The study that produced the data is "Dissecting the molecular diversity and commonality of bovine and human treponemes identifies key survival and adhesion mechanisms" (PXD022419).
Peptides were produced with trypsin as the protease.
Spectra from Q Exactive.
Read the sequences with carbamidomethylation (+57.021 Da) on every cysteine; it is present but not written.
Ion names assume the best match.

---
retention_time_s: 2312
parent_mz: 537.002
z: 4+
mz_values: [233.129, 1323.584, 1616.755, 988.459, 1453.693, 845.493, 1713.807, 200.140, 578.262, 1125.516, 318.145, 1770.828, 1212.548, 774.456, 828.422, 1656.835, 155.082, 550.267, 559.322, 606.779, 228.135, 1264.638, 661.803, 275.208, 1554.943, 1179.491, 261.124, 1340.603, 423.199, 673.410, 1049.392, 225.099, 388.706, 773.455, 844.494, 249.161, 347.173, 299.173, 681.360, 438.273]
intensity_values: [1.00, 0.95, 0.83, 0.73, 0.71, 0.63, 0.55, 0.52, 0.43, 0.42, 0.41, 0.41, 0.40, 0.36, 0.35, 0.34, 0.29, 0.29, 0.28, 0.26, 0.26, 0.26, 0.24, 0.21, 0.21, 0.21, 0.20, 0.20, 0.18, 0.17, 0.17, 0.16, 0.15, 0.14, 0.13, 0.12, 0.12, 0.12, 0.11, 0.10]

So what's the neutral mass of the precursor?
2143.979 Da, from (m/z − 1.00728) × 4.

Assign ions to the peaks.
y2 at 275.208, y3 at 438.273, y5 at 681.360, y6 at 828.422, y7 at 988.459, y8 at 1125.516, y9 at 1212.548, y9++ at 606.779, y10 at 1340.603, y11 at 1453.693, y12 at 1616.755, y13 at 1713.807, y14 at 1770.828, y10-NH3 at 1323.584, y10-H2O++ at 661.803, internal GP at 155.082, internal SH at 225.099, internal PY-CO at 233.129, internal PY at 261.124, internal GPY at 318.145, internal PYGPY at 578.262

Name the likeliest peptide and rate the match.
1. GGPYGPYIQSHCFENYKK - 0.99

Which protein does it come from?
Glutamate--tRNA ligase (gltX, A0A0B7GWK5, Treponema phagedenis), residues 75 to 92.

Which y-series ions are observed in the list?
y2, y3, y5, y6, y7, y8, y9, y10, y11, y12, y13 and y14.